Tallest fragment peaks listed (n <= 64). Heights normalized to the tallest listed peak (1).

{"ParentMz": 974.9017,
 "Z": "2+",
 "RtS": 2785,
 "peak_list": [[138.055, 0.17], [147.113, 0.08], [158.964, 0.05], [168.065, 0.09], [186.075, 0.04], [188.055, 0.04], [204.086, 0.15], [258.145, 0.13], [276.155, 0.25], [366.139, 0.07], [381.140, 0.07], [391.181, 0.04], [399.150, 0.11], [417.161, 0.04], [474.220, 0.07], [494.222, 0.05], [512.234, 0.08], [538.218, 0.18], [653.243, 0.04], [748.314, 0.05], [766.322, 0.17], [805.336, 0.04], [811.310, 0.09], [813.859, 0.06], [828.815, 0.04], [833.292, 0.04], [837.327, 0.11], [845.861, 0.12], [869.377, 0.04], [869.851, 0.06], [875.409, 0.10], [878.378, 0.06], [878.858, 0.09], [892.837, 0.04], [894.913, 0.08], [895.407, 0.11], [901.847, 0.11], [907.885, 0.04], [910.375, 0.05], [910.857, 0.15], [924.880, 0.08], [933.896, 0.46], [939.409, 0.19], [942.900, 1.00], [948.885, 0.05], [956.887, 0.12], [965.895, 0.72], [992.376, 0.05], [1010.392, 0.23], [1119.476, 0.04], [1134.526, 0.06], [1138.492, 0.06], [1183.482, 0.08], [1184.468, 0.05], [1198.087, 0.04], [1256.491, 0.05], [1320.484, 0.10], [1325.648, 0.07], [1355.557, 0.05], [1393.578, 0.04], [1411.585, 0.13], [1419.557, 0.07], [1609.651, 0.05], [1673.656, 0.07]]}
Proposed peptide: EEGTLVDEDKGTDM[Oxidation]DEK plus a sodium ion in place of a proton (+21.982 Da), site not determined
Match probability: 0.90
Assigned peaks:
mz,ion
147.113,y1
258.145,y2-18
276.155,y2
391.181,y3
399.150,b4-18
417.161,b4
474.220,y4-64
512.234,b5-18
538.218,y4
653.243,y5
748.314,b7-18
766.322,b7
811.310,y7
813.859,y15-64(2+)
828.815,b15-17(2+)
837.327,b15(2+)
845.861,y15(2+)
875.409,y8-64
878.378,y16-64(2+)
892.837,b16-18(2+)
901.847,b16(2+)
910.375,y16(2+)
939.409,y8
942.900,parent-64(2+)
965.895,parent-18(2+)
992.376,b9-18
1010.392,b9
1119.476,y10-64
1138.492,b10
1183.482,y10
1256.491,y11-64
1320.484,y11
1355.557,y12-64
1393.578,b13-18
1411.585,b13
1419.557,y12
1609.651,b15-64
1673.656,b15

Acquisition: Sample organism: Arabidopsis thaliana. Experimental condition: material: seedling nuclei; time: 10 days old; genotype: DEK3-GFP wild type; treatment: GFP immunoprecipitation; extract: anti-GFP pull-down of cross-linked nuclear extract. Cleavage enzyme: trypsin. Instrument: Q Exactive; fragmentation: HCD.